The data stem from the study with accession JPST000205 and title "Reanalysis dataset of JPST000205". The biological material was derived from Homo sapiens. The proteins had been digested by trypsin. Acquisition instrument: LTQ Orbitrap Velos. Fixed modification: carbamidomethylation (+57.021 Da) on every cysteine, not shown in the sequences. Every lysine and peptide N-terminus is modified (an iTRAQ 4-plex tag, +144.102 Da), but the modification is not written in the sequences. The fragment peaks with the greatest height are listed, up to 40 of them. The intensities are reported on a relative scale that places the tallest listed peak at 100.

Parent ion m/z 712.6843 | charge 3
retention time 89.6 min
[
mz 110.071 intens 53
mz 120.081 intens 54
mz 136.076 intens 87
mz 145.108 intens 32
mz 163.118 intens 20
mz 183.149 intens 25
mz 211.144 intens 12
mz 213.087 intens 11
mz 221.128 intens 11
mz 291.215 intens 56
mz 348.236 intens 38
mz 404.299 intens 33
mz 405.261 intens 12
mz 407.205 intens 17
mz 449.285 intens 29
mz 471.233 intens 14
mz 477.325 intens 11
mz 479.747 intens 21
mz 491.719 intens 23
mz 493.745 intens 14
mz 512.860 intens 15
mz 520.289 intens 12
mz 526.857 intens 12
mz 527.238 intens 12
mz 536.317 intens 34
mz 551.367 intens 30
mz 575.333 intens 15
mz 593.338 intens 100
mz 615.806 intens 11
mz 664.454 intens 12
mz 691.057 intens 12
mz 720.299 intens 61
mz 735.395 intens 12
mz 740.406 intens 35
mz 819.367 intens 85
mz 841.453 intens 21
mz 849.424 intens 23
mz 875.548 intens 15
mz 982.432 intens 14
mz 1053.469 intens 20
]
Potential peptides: {"MEEGEVYAIETFGSTGK": "confident"}
Calculated mass: 2135.0336 Da
Mass error: -1.2 ppm
Cleavages seen: 11 of 16
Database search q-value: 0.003
From protein: Methionine aminopeptidase 2 (METAP2, P50579)
Location: 355-371
Organism: Homo sapiens
Order not shown by the fragments: M1-E5, I9-E10
Fragment annotation: 120.081: Imm-F, 136.076: Imm-Y, 145.108: cleaved tag, 291.215: y1, 348.236: y2, 449.285: y3, 536.317: y4, 575.333: y5-18, 593.338: y5, 720.299: b5, 740.406: y6, 819.367: b6, 841.453: y7, 982.432: b7, 1053.469: b8